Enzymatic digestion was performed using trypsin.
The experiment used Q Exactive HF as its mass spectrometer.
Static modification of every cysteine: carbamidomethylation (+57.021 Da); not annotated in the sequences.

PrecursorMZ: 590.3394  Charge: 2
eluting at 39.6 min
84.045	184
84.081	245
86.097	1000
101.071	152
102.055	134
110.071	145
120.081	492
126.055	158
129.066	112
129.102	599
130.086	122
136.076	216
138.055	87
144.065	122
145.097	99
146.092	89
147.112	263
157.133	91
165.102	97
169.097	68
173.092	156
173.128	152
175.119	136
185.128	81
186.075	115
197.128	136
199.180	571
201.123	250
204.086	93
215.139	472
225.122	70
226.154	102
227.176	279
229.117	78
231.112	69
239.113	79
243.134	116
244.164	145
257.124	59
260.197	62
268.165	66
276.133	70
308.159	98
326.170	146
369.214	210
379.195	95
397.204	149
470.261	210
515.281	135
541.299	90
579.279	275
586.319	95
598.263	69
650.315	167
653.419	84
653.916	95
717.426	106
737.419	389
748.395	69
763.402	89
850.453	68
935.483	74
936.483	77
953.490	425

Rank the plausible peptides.
ILSEPVAPEPK [0.90]

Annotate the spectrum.
y1 147.112
y2 244.164
y4 470.261
y5 541.299
y7 737.419
y7^2 369.214
y9 953.490
b2 227.176
y1-H2O 129.102
y1-NH3 130.086
y2-H2O 226.154
y9-H2O 935.483
y9-NH3 936.483
a2 199.180
int PVA 268.165
int EPV-H2O 308.159
int EPV 326.170
E-H2O immonium 84.045
K-NH3 immonium 84.081
L/I immonium 86.097
E immonium 102.055

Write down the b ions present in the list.
b2.

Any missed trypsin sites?
Zero missed sites.

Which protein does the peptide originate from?
Microtubule-actin cross-linking factor 1 (A0A7M7Q4I4), residues 4564 to 4574.

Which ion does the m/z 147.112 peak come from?
m/z 147.112, ion y1, the last residue (K), charge 1+.